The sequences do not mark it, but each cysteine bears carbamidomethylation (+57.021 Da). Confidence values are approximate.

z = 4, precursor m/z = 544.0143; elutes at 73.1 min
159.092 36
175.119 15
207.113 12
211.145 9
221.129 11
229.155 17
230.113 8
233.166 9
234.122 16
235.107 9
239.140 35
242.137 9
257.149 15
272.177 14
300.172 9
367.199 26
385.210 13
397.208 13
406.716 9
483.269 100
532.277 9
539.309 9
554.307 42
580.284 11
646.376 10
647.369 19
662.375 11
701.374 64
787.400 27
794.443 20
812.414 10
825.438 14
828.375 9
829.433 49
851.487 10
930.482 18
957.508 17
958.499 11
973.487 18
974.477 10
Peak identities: immonium W (159.092); y1+ (175.119); a3+ (230.113); y4+ (539.309)
Best candidate: AGEWDTQTIKEM(+15.99)LDHQVR, 60%

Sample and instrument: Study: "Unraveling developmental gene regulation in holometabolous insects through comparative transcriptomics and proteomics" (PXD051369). Sample organism: Bombyx mori. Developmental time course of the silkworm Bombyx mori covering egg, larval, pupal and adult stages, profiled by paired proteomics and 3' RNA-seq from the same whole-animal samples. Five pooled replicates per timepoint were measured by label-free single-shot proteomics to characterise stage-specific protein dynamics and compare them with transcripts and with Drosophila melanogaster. Sample details: material: whole animal; time: pupa, day 3 post-pupation; stage: pupa. The digestion used trypsin. Recorded with HCD fragmentation (instrument: Orbitrap Exploris 480).